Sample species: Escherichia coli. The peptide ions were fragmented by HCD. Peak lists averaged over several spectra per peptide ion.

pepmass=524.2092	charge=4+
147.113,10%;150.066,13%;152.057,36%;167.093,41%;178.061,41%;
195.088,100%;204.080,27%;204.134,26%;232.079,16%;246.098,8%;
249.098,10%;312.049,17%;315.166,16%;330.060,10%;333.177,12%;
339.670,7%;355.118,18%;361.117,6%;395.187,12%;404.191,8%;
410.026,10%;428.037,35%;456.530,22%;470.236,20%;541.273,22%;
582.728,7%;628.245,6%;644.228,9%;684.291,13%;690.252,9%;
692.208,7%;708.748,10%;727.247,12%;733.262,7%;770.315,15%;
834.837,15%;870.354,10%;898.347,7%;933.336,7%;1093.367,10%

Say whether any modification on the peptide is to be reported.
Yes. To be listed: carbamidomethylation on C3 and carbamidomethylation on C8.

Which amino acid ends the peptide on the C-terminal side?
Lysine [K].

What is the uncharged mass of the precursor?
The value is 2092.808 Da, the product of (m/z − 1.00728) and 4.

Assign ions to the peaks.
147.113 y1
204.134 y2
333.177 y3
167.093 y3^2
470.236 y4
541.273 y5
339.670 y6^2
404.191 y7^2
684.291 y11^2
456.530 y11^3
770.315 y13^2
834.837 y14^2
870.354 y15^2
195.088 b2
355.118 b3
178.061 b3^2
727.247 b7
644.228 b11^2
708.748 b12^2
315.166 y3-H2O
395.187 y7-H2O^2
204.080 int(C(+57.02)A-CO)
232.079 int(C(+57.02)A)
361.117 int(C(+57.02)AE)

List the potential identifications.
GHC(+57.02)AEGDC(+57.02)REDEHAHEGK (confidence 99%)

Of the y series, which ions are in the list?
y1, y2, y3, y4, y5, y6, y7, y11, y13, y14 and y15.

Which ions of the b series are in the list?
b2, b3, b7, b11 and b12.